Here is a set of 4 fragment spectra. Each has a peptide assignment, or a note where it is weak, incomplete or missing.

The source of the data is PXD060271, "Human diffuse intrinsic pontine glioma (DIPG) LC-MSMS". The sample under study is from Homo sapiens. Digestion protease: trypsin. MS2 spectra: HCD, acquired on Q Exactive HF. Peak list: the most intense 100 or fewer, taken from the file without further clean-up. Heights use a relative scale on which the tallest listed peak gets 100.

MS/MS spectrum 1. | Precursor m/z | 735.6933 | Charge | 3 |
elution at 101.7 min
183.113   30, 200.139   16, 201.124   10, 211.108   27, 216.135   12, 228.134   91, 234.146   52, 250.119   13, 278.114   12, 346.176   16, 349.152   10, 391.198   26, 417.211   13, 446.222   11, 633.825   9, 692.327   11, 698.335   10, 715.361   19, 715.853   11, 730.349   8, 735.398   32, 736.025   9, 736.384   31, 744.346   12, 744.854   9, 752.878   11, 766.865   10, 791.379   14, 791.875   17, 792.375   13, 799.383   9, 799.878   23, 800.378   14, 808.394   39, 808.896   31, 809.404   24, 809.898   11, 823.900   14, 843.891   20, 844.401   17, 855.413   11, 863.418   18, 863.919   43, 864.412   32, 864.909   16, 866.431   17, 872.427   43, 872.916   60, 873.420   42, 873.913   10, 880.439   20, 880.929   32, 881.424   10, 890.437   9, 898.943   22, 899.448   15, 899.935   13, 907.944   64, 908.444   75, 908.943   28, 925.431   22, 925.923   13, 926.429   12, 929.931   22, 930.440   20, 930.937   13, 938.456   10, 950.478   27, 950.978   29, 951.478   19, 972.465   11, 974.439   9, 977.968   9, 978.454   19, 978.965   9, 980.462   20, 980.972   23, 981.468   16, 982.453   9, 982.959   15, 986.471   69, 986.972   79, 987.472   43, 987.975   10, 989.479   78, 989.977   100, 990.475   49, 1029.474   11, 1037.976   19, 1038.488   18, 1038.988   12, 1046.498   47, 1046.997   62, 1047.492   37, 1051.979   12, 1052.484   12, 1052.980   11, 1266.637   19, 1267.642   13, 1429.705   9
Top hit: LNYAQWYPIVVFLNPDSK plus a calcium ion in place of two protons (+37.947 Da), site not determined - 40%
Observed mass: 2204.058 Da
Assignments: 989.977 y16++ M+1 | 228.134 b2 | 989.479 y16++ | 908.444 y15++ M+1 | 907.944 y15++ | 1046.997 y17++ M+1 | 234.146 y2 | 990.475 y16++ M+2 | 1046.498 y17++ | 863.919 y14-NH3++ | 872.427 y14++ | 808.394 y13++ | 1047.492 y17++ M+2 | 808.896 y13++ M+1 | 908.943 y15++ M+2 | 211.108 b2-NH3 | 391.198 b3 | 809.404 y13++ M+2 | 799.878 y13-NH3++ | 980.972 y16-H2O++ M+1 | 898.943 y15-H2O++ | 980.462 y16-H2O++ | 1266.637 y11 | 715.361 y12++ | 1037.976 y17-NH3++ | 863.418 y14-H2O++ | 200.139 a2 | 981.468 y16-H2O++ M+2 | 899.448 y15-H2O++ M+1 | 800.378 y13-NH3++ M+1 | 1267.642 y11 M+1 | 250.119 int. NY-CO | 278.114 int. NY | 216.135 y2-H2O | 809.898 y13++ M+3 | 349.152 int. NYA | 633.825 y11++ | 799.383 y13-H2O++ | 1429.705 y12

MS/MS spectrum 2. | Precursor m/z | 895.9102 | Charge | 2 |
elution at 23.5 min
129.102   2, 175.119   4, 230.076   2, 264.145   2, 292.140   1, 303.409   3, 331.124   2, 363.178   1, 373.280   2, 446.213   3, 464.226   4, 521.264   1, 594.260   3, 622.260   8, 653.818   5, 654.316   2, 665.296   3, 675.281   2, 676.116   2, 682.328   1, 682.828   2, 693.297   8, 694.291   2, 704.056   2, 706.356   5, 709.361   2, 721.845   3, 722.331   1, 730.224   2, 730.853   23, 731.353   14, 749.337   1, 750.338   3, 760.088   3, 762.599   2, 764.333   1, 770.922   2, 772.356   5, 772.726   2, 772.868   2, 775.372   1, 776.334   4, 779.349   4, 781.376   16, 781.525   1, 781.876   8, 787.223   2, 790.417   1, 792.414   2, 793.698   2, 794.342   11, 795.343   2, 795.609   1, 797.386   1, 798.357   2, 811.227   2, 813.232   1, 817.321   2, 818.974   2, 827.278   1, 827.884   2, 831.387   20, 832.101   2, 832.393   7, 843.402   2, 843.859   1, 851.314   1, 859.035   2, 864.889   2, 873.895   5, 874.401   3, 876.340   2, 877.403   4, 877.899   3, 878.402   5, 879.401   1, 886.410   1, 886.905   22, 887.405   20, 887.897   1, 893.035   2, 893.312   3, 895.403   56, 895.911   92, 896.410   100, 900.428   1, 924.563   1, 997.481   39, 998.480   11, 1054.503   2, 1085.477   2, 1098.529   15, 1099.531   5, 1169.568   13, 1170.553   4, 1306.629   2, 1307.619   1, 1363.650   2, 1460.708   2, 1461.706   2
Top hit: [Carbamidomethyl]-GDTPGHATPGHGGATSSAR - 35%; else GD[Carbamidomethyl]TPGHATPGHGGATSSAR - 35%
Too few site-determining ions to place the modification firmly.
Observed mass: 1789.806 Da
Assignments, taking the likeliest candidate: 896.410 precursor++ M+1 | 895.911 precursor++ | 997.481 y11 | 730.853 y16++ | 886.905 precursor-H2O++ | 887.405 precursor-H2O++ M+1 | 781.376 y17++ | 1098.529 y12 | 731.353 y16++ M+1 | 1169.568 y13 | 794.342 b8 | 998.480 y11 M+1 | 693.297 b7 | 622.260 b6 | 781.876 y17++ M+1 | 1099.531 y12 M+1 | 706.356 y8 | 653.818 y14++ | 776.334 b8-H2O | 175.119 y1 | 464.226 int. PGHAT | 721.845 y16-H2O++ | 594.260 a6 | 665.296 a7 | 795.343 b8 M+1 | 1460.708 y16 | 654.316 y14++ M+1 | 331.124 b3 | 772.868 y17-NH3++ | 1085.477 b11 | 1461.706 y16 M+1 | 843.402 y9 | 675.281 b7-H2O | 1363.650 y15 | 1306.629 y14 | 230.076 b2 | 682.828 y15++ M+1 | 521.264 y5 | 682.328 y15++ | 363.178 int. PGHA | 764.333 b17-H2O++ | 292.140 int. PGH | 722.331 y16-NH3++ | 900.428 y10

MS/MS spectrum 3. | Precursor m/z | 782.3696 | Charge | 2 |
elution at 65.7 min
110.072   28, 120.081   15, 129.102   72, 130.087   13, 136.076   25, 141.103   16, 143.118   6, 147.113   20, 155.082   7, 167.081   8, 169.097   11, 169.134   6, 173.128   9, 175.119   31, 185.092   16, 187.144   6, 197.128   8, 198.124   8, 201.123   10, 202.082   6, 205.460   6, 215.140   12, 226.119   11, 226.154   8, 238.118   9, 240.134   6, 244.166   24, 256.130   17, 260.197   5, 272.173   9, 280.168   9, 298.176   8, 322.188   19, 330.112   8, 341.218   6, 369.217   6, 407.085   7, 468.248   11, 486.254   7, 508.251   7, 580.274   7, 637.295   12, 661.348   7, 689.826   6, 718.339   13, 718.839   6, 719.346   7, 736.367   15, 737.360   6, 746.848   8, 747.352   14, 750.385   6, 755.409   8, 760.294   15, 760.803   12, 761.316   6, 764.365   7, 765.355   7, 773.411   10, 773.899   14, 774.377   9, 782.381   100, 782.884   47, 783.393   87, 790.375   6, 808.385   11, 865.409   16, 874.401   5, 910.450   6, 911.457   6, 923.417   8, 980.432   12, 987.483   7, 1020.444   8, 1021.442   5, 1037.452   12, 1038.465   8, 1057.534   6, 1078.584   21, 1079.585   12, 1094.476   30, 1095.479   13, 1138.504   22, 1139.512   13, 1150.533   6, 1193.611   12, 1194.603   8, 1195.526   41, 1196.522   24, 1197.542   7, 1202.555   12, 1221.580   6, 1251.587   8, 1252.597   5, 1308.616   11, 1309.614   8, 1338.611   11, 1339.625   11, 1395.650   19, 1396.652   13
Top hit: APSLTND[Carbamidomethyl]EVEEFR - 25%; else APSLTNDEVE[Carbamidomethyl]EFR - 20%; else APSLTNDEVEE[Carbamidomethyl]FR - 20%; else APSLTNDE[Carbamidomethyl]VEEFR - 10%
Too few site-determining ions to place the modification firmly.
Observed mass: 1562.725 Da
Assignments, taking the likeliest candidate: 1195.526 y9 | 175.119 y1 | 1094.476 y8 | 1196.522 y9 M+1 | 322.188 y2 | 1395.650 y11 | 256.130 b3 | 141.103 a2 | 120.081 F immonium | 747.352 y12++ M+1 | 1396.652 y11 M+1 | 1095.479 y8 M+1 | 980.432 y7 | 1308.616 y10 | 808.385 y6 | 169.097 b2 | 280.168 int. PSL-H2O | 238.118 b3-H2O | 746.848 y12++ | 298.176 int. PSL | 1309.614 y10 M+1 | 580.274 y4 | 369.217 b4 | 341.218 a4 | 790.375 y6-H2O

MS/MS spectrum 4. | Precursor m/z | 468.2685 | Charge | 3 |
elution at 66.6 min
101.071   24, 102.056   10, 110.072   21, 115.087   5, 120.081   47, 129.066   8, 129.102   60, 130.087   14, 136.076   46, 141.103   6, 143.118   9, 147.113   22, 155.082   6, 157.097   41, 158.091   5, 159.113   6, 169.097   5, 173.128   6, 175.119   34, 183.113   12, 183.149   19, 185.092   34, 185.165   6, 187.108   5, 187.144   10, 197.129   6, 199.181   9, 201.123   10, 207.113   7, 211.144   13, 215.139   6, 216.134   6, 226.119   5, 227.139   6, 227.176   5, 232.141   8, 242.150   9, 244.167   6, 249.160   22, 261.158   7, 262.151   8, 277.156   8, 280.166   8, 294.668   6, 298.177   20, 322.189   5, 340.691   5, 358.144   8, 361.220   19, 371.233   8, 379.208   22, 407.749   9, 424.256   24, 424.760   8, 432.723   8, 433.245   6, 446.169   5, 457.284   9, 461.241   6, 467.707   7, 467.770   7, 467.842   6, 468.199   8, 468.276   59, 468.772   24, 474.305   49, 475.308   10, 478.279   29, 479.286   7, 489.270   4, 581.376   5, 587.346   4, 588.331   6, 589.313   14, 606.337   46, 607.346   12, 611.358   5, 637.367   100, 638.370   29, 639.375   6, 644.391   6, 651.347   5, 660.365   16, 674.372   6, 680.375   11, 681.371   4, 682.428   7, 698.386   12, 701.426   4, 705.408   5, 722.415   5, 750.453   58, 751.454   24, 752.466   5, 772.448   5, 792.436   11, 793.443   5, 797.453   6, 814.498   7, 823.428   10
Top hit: SKGPLQSVQVFGR - 99%
Molecular formula: C62H103N19O18 | Observed mass: 1401.784 Da
Assignments: 120.081 F immonium | 606.337 y5 | 175.119 y1 | 478.279 y4 | 101.071 Q immonium | 379.208 y3 | 589.313 y5-NH3 | 607.346 y5 M+1 | 698.386 b7 | 792.436 y7 | 680.375 b7-H2O | 242.150 b5++ | 232.141 y2 | 479.286 y4 M+1 | 797.453 b8 | 216.134 b2 | 611.358 b6 | 158.091 y1-NH3 | 340.691 b7-H2O++ | 793.443 y7 M+1 | 705.408 y6